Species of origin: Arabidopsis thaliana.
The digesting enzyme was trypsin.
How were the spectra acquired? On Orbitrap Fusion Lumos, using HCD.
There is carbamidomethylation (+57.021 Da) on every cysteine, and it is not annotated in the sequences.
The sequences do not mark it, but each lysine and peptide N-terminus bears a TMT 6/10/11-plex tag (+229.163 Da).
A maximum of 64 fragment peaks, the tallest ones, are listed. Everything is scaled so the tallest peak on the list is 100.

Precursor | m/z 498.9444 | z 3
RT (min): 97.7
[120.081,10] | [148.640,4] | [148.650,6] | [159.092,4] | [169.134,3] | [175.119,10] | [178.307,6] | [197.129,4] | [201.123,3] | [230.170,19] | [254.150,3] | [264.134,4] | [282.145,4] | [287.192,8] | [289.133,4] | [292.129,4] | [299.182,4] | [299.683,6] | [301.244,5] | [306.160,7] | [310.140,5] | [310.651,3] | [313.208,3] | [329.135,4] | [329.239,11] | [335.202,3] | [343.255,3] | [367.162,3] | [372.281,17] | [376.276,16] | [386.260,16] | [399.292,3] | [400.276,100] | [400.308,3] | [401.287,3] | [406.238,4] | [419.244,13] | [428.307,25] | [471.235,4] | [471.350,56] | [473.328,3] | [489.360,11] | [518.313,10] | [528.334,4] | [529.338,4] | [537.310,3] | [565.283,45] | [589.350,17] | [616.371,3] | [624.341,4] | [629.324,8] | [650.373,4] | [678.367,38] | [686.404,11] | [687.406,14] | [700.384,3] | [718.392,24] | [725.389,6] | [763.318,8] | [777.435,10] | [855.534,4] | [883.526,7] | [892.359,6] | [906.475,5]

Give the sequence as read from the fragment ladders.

The 3+ precursor ion, m/z 498.9444, has neutral mass 1493.811 Da.

y ladder, read from the C-terminal end, beginning with water plus a proton (19.018):
y1 175.119: +156.101 = R
y2 306.160: +131.041 = M
y3 419.244: +113.084 = L/I
y4 518.313: +99.069 = V
y5 589.350: +71.037 = A
y6 718.392: +129.042 = E
From the end of the y ladder to the whole peptide (MH+): 776.43 = residues not identified by this step

b series, reading in from the N-terminus, initial value a proton (1.007):
b(n) 565.283: +564.276 = residues not identified by this step
b(n) 678.367: +113.084 = L/I
b(n) 777.435: +99.068 = V
b(n) 906.475: +129.040 = E

Sequence with mass gaps: <gap 564.276>LVEAVLMR. Any L could be I.

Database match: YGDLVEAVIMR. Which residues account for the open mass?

564.276: (tmt)-YGD, 564.275 by calculation
The peptide's calculated mass is 1493.811 Da.

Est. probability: 99%
Labelled peaks:
y1	175.119
whole tag	230.170
y2-NH3	289.133
y2	306.160
y3	419.244
y4	518.313
b3	565.283
y5	589.350
a4	650.373
b4	678.367
y6-H2O	700.384
y6	718.392
b5	777.435
b6	906.475